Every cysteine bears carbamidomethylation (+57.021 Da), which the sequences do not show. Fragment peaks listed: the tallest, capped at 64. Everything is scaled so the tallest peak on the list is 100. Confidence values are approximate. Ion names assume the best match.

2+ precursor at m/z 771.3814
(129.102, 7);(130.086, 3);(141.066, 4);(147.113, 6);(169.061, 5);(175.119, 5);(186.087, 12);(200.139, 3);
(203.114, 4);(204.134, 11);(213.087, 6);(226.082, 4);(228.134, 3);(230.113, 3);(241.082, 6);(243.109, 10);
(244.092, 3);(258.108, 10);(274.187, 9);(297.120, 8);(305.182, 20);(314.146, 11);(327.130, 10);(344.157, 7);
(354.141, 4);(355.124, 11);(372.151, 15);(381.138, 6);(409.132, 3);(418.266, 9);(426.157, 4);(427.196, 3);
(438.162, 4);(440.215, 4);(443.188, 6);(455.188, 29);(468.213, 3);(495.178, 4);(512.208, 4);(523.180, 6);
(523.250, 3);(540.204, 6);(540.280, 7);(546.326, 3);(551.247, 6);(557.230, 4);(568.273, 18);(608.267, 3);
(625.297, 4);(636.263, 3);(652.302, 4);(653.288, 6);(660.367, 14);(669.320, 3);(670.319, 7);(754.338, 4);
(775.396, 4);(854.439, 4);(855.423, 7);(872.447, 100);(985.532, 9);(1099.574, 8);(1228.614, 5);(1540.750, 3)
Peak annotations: y1 +K 147.11 | y2 +G 204.13 | y3 +T 305.18 | y4 +I 418.27 | y5 +Q 546.33 | y6 +N 660.37 | y7 +D 775.40 | y8 +P 872.45 | y9 +I 985.53 | y10 +N 1099.57 | y11 +E 1228.61 | b2 +AN 186.09 | b3 +Q 314.15 | b4 +E 443.19 | b5 +N 557.23 | b6 +I 670.32 | y1-H2O 129.10 | y1-NH3 130.09 | y8-H2O 854.44 | y8-NH3 855.42 | b2-NH3 169.06 | b3-NH3 297.12 | b5-NH3 540.20 | b6-H2O 652.30 | b6-NH3 653.29 | NI-CO internal 200.14 | PD internal 213.09 | EN-H2O internal 226.08 | NI internal 228.13 | QE-CO internal 230.11 | NQ internal 243.11 | EN internal 244.09 | QE internal 258.11 | PDN internal 327.13 | NQE-H2O internal 354.14 | NQE internal 372.15 | NIPD internal 440.22 | PDNQ internal 455.19 | PDNQI internal 568.27 | PDNQIT internal 669.32
Candidate: ANQENIPDNQITGK
Confidence: 99%
Modifications: none
Calculated mass: 1540.7481 Da
Explained intensity: 78%
Bond coverage: 12 of 13
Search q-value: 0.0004
Neutral mass: 1540.748 Da
Order not shown by the fragments: A1-N2

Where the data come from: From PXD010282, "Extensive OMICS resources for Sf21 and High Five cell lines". The study covers Spodoptera frugiperda and Trichoplusia ni. The proteins underwent trypsin digestion. The software merged each recognised isotope cluster into one peak at charge 1.